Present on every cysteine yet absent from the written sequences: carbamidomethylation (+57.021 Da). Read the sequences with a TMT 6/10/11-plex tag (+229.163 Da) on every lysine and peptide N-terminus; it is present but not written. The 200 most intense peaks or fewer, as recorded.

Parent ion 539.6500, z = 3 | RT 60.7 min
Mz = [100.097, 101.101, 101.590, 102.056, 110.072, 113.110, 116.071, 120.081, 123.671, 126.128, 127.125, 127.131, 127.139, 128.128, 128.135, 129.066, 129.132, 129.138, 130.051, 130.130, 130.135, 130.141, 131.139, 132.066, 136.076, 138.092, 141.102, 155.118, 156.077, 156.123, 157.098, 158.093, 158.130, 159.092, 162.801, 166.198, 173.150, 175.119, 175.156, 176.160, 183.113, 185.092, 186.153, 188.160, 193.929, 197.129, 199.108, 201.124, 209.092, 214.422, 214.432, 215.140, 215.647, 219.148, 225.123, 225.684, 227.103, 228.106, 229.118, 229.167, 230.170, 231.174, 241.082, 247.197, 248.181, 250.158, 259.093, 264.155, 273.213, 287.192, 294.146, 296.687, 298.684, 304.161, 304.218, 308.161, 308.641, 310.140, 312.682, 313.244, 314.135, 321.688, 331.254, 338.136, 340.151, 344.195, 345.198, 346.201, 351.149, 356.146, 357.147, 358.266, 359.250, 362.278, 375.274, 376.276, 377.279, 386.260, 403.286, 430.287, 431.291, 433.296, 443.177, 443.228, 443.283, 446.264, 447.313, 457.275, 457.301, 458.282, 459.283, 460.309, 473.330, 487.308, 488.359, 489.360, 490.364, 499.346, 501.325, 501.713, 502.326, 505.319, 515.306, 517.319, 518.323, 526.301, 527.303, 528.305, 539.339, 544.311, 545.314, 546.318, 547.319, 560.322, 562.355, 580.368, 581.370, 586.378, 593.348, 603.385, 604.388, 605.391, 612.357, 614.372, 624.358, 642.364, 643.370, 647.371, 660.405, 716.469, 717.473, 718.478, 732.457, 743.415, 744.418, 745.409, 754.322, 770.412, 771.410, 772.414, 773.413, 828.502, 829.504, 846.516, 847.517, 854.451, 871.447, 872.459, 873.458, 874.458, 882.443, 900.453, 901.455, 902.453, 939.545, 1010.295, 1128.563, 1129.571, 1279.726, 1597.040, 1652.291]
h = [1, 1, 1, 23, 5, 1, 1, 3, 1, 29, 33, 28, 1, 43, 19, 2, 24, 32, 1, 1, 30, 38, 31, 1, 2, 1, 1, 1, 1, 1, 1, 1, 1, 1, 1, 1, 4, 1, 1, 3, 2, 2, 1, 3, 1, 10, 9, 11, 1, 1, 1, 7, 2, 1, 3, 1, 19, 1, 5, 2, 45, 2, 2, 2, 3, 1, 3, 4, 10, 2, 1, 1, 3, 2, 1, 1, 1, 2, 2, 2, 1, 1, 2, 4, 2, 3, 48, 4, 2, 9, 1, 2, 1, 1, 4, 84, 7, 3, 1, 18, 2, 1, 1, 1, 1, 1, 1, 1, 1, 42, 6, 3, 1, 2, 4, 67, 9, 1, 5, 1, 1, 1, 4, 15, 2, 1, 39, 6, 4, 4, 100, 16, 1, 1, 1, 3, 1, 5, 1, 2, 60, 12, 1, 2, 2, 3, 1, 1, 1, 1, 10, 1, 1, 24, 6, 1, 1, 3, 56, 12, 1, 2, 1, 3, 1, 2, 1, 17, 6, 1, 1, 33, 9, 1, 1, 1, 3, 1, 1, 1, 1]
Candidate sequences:
* DISPEEIDLK	highly likely, 90%
Chemical formula: C66[13C]8H123N13[15N]2O24
Matched intensity: 87%
Bonds covered: 9 of 9
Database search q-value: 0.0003
Species: Mus musculus
Observed mass: 1615.928 Da
Order taken from the database: none
Annotation:
376.276 y(1)
489.360 y(2)
604.388 y(3)
717.473 y(4)
846.516 y(5)
345.198 b(1)
458.282 b(2)
545.314 b(3)
642.364 b(4)
771.410 b(5)
900.453 b(6)
1128.563 b(8)
358.266 y(1)-H2O
359.250 y(1)-NH3
586.378 y(3)-H2O
828.502 y(5)-H2O
527.303 b(3)-H2O
624.358 b(4)-H2O
882.443 b(6)-H2O
430.287 a(2)
517.319 a(3)
614.372 a(4)
743.415 a(5)
872.459 a(6)
157.098 internal SP-CO
183.113 internal IS-H2O
185.092 internal SP
199.108 internal PE-CO
201.124 internal IS
209.092 internal PE-H2O
227.103 internal PE
229.118 internal ID
241.082 internal EE-H2O
259.093 internal EE
314.135 internal SPE
338.136 internal PEE-H2O
356.146 internal PEE
443.177 internal SPEE
102.056 imm(E)
230.170 tag ion
126.128 reporter ion
127.125 reporter ion
127.131 reporter ion
127.139 reporter ion
128.128 reporter ion
128.135 reporter ion
129.132 reporter ion
129.138 reporter ion
130.130 reporter ion
130.135 reporter ion
130.141 reporter ion
131.139 reporter ion
228.106 internal PE iso1
231.174 tag ion iso1
346.201 b(1) iso1
357.147 internal PEE iso1
377.279 y(1) iso1
431.291 a(2) iso1
459.283 b(2) iso1
490.364 y(2) iso1
518.323 a(3) iso1
528.305 b(3)-H2O iso1
546.318 b(3) iso1
547.319 b(3) iso2
605.391 y(3) iso1
643.370 b(4) iso1
718.478 y(4) iso1
744.418 a(5) iso1
772.414 b(5) iso1
773.413 b(5) iso2
829.504 y(5)-H2O iso1
847.517 y(5) iso1
873.458 a(6) iso1
874.458 a(6) iso2
901.455 b(6) iso1
902.453 b(6) iso2
1129.571 b(8) iso1

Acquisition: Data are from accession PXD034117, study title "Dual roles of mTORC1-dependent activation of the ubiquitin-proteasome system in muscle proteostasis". The sample was obtained from Mus musculus. Conditions of this sample: material: skeletal muscle. Digestion of the proteins employed trypsin. Note that the instrument was Q Exactive HF.